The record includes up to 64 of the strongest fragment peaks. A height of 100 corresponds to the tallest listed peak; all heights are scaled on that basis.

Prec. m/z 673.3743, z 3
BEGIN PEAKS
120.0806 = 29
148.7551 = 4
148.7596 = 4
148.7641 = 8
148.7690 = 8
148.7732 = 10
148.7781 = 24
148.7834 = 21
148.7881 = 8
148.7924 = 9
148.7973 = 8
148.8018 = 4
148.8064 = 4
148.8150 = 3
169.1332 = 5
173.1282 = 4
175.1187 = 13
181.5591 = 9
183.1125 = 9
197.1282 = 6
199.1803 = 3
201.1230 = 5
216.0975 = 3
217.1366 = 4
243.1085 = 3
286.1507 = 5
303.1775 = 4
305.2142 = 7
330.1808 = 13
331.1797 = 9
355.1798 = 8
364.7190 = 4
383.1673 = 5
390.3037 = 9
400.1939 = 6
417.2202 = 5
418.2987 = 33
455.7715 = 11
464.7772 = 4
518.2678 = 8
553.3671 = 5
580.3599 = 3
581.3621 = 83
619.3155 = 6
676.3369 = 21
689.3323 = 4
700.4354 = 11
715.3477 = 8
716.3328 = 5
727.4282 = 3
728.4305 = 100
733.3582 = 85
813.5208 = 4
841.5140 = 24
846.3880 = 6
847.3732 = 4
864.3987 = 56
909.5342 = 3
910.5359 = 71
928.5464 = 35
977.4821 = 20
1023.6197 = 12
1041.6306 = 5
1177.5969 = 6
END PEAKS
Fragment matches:
| m/z | ion |
|---|---|
| 175.12 | y1 +R |
| 303.18 | y2 +Q |
| 417.22 | y3 +N |
| 518.27 | y4 +T |
| 619.32 | y5 +T |
| 676.34 | y6 +G |
| 733.36 | y7 +G |
| 864.40 | y8 +M |
| 977.48 | y9 +L |
| 1177.60 | y11 +SL |
| 418.30 | b1 +[TMTpro]-L |
| 581.36 | b2 +Y |
| 728.43 | b3 +F |
| 841.51 | b4 +I |
| 928.55 | b5 +S |
| 1041.63 | b6 +L |
| 286.15 | y2-NH3 |
| 400.19 | y3-NH3 |
| 715.35 | y7-H2O |
| 716.33 | y7-NH3 |
| 846.39 | y8-H2O |
| 847.37 | y8-NH3 |
| 910.54 | b5-H2O |
| 1023.62 | b6-H2O |
| 390.30 | a1 |
| 553.37 | a2 |
| 700.44 | a3 |
| 813.52 | a4 |
| 173.13 | int(IS-CO) |
| 183.11 | int(IS-H2O) |
| 201.12 | int(IS) |
| 216.10 | int(TN) |
| 243.11 | int(NQ) |
| 120.08 | Imm-F |
| 305.21 | intact tag |
Candidate sequences:
#1 [TMTpro]-LYFISLLMGGTTNQR (99%)
Theoretical neutral mass: 2017.0991 Da
Precursor error: +1.0 ppm
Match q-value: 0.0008
Source protein: E3 ubiquitin-protein transferase RMND5A (RMND5A, Q9H871)
Position in protein: 197-211
Organism: Homo sapiens
Neutral mass: 2017.101 Da

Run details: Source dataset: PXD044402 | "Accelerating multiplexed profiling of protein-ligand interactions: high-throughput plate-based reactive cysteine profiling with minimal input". Taxon: Homo sapiens. Peptides were generated by digestion with trypsin. Recorded with HCD fragmentation (instrument: Orbitrap Eclipse).